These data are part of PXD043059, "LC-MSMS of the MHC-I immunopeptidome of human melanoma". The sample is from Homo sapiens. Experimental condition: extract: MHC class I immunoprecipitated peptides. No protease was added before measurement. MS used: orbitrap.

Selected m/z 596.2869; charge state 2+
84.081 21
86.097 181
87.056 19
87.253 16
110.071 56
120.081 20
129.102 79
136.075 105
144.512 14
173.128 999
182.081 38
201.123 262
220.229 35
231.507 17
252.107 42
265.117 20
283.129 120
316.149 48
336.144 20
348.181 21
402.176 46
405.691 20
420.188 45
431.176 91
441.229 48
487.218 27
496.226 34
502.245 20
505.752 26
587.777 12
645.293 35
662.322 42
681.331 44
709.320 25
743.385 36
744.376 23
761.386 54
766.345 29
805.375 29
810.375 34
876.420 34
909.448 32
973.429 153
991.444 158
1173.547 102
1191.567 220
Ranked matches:
1. SLDDVKNHTY - 99%
Modified residues: none
Calculated mass: 1190.5568 Da
Bonds covered: 7 of 9
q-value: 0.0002
Protein match: Protein TASOR (TASOR, Q9UK61)
Organism: Homo sapiens
Precursor neutral mass: 1190.559 Da
Order not fixed by the main ion series: S1-L2, K6-N7
Matched peaks: 84.081 [immonium K-NH3] | 86.097 [immonium L/I] | 87.056 [immonium N] | 110.071 [immonium H] | 136.075 [immonium Y] | 173.128 [a2] | 182.081 [y1] | 201.123 [b2] | 252.107 [internal NH] | 265.117 [y2-H2O] | 283.129 [y2] | 316.149 [b3] | 402.176 [y3-H2O] | 420.188 [y3] | 431.176 [b4] | 487.218 [y8-H2O++] | 496.226 [y8++] | 505.752 [b9++] | 587.777 [prec-NH3++] | 645.293 [y5-NH3] | 662.322 [y5] | 743.385 [y6-H2O] | 761.386 [y6] | 876.420 [y7] | 909.448 [b8] | 973.429 [y8-H2O] | 991.444 [y8] | 1191.567 [prec]